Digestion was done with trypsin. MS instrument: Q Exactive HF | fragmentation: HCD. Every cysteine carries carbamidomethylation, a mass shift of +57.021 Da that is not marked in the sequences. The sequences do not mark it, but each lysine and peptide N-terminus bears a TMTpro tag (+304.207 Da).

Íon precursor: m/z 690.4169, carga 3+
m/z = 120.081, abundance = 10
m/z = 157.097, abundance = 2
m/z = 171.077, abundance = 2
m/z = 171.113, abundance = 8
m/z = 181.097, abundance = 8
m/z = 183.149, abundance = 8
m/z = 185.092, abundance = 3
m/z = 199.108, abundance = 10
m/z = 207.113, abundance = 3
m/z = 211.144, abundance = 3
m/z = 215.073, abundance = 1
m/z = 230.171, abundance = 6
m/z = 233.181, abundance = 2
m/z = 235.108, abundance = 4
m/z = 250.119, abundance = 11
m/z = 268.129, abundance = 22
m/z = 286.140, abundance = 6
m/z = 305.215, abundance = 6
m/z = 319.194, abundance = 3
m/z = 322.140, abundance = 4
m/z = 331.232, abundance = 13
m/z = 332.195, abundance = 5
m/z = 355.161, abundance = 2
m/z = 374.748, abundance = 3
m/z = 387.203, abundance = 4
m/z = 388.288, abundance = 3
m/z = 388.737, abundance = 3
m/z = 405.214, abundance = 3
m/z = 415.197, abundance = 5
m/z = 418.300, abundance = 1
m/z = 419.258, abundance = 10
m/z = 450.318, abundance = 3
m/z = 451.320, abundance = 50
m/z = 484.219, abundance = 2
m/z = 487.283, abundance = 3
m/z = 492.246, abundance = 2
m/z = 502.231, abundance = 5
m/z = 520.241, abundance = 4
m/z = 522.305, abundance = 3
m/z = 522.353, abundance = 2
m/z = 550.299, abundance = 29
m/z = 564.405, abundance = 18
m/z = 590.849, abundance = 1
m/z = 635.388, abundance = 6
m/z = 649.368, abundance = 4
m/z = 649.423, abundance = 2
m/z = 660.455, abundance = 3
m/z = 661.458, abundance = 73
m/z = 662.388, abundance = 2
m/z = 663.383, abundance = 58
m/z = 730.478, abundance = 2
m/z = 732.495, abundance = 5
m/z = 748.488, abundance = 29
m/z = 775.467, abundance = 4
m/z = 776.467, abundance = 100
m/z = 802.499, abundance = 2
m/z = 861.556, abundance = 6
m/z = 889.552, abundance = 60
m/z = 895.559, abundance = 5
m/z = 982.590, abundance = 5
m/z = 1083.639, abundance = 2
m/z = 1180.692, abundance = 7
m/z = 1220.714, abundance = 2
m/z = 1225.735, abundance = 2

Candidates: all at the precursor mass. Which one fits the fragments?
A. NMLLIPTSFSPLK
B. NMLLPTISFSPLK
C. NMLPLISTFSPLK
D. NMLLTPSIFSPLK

A.

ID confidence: secure, 99%
Peak labels:
y1: 451.320
y2: 564.405
y3: 661.458
y3²⁺: 331.232
y4: 748.488
y4²⁺: 374.748
y5: 895.559
y6: 982.590
y7: 1083.639
y8: 1180.692
y8²⁺: 590.849
b1: 419.258
b2: 550.299
b3: 663.383
b4: 776.467
b5: 889.552
y4-H2O: 730.478
a2: 522.305
a3: 635.388
a5: 861.556
internal-SP-CO: 157.097
internal-PT-CO: 171.113
internal-PT-H2O: 181.097
internal-IP-CO: 183.149
internal-SP: 185.092
internal-PT: 199.108
internal-SF-CO: 207.113
internal-IP: 211.144
internal-SF: 235.108
internal-PTS-H2O: 268.129
internal-PTS: 286.140
internal-SFS: 322.140
internal-PTSFS: 520.241
Imm-F: 120.081
tag ion: 305.215